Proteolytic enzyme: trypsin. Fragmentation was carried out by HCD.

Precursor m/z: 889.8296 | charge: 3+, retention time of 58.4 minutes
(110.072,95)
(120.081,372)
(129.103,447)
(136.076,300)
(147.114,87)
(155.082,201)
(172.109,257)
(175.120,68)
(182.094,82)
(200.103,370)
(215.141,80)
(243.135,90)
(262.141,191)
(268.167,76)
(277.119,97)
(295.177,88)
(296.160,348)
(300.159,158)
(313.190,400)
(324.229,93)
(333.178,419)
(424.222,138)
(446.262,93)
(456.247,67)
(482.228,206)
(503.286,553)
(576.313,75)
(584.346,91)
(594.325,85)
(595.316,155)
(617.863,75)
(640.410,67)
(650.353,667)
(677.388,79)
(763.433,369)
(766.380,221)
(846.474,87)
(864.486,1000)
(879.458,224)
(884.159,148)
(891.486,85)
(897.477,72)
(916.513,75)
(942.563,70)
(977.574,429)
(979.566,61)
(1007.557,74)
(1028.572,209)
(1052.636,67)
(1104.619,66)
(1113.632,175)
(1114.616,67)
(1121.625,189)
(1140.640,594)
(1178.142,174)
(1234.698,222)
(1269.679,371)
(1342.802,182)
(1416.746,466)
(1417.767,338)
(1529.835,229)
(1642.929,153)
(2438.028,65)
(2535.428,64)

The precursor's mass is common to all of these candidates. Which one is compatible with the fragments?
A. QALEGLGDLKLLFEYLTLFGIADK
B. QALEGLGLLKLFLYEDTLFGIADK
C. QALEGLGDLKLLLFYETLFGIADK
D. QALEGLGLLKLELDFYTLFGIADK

A

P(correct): 0.99
Peaks accounted for: 864.49 -> y8, 650.35 -> y6, 1140.64 -> y10, 503.29 -> y5, 1416.75 -> y12, 129.10 -> y1-H2O, 977.57 -> y9, 333.18 -> y3, 313.19 -> b3, 120.08 -> imm F, 1269.68 -> y11, 200.10 -> b2, 763.43 -> y7, 296.16 -> b3-NH3, 136.08 -> imm Y, 172.11 -> a2, 1529.84 -> y13, 879.46 -> b9-H2O, 1234.70 -> y22²⁺, 766.38 -> b8-H2O, 1028.57 -> y18²⁺, 482.23 -> b5-NH3, 262.14 -> y2, 1121.63 -> b11-NH3, 1113.63 -> y20²⁺, 1178.14 -> y21²⁺, 300.16 -> int. LEG, 595.32 -> b6-NH3, 1642.93 -> y14, 884.16 -> precursor-NH3³⁺, 424.22 -> b4-H2O, 277.12 -> int. FE, 446.26 -> y4, 243.14 -> y5-H2O²⁺, 295.18 -> b3-H2O, 846.47 -> y8-H2O, 147.11 -> y1, 594.33 -> b6-H2O, 182.09 -> b2-H2O, 215.14 -> int. LT, 617.86 -> b12-NH3²⁺, 1007.56 -> b10-H2O, 897.48 -> b9, 942.56 -> y16²⁺, 1104.62 -> y20-H2O²⁺